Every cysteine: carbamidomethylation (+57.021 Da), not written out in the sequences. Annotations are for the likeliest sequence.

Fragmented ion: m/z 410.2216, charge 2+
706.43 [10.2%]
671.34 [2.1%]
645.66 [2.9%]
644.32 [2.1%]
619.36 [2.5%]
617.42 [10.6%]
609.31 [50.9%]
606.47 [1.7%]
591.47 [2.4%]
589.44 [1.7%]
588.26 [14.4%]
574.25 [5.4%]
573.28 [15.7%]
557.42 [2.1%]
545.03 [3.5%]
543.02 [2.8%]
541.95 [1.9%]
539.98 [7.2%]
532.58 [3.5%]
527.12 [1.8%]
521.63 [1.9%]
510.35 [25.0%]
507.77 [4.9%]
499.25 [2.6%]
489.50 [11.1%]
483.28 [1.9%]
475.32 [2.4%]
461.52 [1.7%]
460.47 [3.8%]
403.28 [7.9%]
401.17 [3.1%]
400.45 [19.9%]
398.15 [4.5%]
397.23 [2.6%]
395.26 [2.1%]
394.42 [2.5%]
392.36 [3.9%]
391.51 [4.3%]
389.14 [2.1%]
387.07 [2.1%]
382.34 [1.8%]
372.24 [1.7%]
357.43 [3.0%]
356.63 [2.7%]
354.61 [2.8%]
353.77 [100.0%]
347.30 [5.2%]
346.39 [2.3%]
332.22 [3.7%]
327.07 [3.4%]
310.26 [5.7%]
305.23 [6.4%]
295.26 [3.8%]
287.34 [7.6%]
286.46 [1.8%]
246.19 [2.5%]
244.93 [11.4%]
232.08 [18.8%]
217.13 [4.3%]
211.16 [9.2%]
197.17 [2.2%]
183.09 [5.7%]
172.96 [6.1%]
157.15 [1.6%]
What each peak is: [(353.77, "y6²⁺"), (609.31, "y5"), (510.35, "y4"), (232.08, "y2"), (588.26, "b5"), (617.42, "a6"), (706.43, "y6"), (211.16, "b2"), (310.26, "b3"), (183.09, "a2"), (347.30, "y3"), (589.44, "b5 isotope")]
Top hit: LPVYDGR (prob. 99%)
Mods: none
Monoisotopic mass: 818.4287 Da
Mass error: -0.0 ppm
Bond coverage: 5 of 6
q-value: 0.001

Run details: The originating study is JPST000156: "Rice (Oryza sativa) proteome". Organism(s): Oryza sativa. Shotgun proteogenomics of undifferentiated cultured rice cells to build a proteome database that maps peptides to the rice genome and finds novel gene features. Tryptic digests were analysed unfractionated or after strong cation exchange or isoelectric focusing fractionation. The enzyme used for digestion was trypsin. Spectrometer: LTQ Orbitrap. Low-resolution MS/MS; allow 0.5 m/z on fragment masses.